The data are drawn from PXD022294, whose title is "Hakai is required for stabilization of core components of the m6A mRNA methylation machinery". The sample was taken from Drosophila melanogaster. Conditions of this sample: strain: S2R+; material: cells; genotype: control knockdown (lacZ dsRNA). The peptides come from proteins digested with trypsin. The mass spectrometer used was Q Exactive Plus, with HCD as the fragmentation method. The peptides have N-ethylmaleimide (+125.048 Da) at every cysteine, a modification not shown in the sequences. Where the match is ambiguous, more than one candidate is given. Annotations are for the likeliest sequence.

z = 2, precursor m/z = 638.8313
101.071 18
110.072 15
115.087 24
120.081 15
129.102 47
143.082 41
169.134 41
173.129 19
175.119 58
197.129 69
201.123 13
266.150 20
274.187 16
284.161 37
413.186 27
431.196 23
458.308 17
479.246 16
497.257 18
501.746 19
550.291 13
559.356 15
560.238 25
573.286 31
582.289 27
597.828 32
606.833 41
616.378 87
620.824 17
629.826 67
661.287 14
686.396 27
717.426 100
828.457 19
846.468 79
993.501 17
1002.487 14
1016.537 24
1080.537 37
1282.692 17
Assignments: 175.12 [y1]; 274.19 [y2]; 458.31 [y4]; 559.36 [y5]; 616.38 [y6]; 717.43 [y7]; 846.47 [y8]; 993.50 [y9]; 497.26 [y9^2+]; 1080.54 [y10]; 197.13 [b2]; 284.16 [b3]; 431.20 [b4]; 560.24 [b5]; 661.29 [b6]; 828.46 [y8-H2O]; 1016.54 [y10-CH4SO]; 266.15 [b3-H2O]; 413.19 [b4-H2O]; 169.13 [a2]; 606.83 [precursor-CH4SO^2+]; 629.83 [precursor-H2O^2+]
Candidate peptides:
#1 [Delta:H(2)C(2)]-LGSM[Oxidation]ETGTALVR (confidence 85%)
Monoisotopic mass: 1275.6493 Da; Error: -1.0 ppm; Matched intensity: 68%; Backbone bonds with an ion: 9 of 11; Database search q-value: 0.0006